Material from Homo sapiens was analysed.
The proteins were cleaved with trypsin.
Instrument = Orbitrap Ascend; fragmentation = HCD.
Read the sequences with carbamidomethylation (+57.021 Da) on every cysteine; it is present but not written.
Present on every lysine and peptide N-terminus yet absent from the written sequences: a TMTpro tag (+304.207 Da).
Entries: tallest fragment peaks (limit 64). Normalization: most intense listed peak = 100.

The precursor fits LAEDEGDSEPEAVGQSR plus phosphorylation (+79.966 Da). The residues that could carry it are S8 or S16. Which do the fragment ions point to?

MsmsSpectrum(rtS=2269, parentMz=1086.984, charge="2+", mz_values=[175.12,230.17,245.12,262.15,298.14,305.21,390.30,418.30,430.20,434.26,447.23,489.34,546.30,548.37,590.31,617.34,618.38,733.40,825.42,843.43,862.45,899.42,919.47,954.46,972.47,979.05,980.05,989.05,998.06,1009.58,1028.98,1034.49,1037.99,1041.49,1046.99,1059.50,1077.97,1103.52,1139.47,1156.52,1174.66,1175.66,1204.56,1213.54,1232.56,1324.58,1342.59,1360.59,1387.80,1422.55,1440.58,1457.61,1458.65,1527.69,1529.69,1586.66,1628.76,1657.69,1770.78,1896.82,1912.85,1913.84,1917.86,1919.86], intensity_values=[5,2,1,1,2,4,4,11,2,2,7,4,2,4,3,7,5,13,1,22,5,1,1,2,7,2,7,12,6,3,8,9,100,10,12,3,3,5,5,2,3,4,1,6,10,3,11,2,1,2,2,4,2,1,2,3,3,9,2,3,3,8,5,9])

The site is S8, that is, LAEDEGDS[Phospho]EPEAVGQSR. There is a fit between y6 at 617.34, y8 at 843.43 and y9 at 972.47 and S8, and none between y6 at 617.34, y8 at 843.43 and y9 at 972.47 and S16.

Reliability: 0.99
Peak identities:
precursor-H3PO4++ 1037.99
y8 843.43
b4 733.40
y13-H3PO4 1342.59
b1 418.30
y10-H3PO4 1041.49
b9-H3PO4 1232.56
y16-H3PO4 1657.69
b7 1034.49
y6 617.34
y9 972.47
y4 447.23
y12-H3PO4 1213.54
b8-H3PO4 1103.52
y1 175.12
b3 618.38
b5 862.45
y10 1139.47
b2 489.34
a1 390.30
intact tag 305.21
y14-H3PO4 1457.61
precursor-H2O++ 1077.97
y15-H3PO4 1586.66
b13-H3PO4 1628.76
y5 546.30
y11-H3PO4 1156.52
y13-H2O 1422.55
int. PEA 298.14
y4-NH3 430.20
b12-H3PO4 1529.69
b11-H3PO4 1458.65
y9-H2O 954.46
b6 919.47
y8-H2O 825.42
y2 262.15
y2-NH3 245.12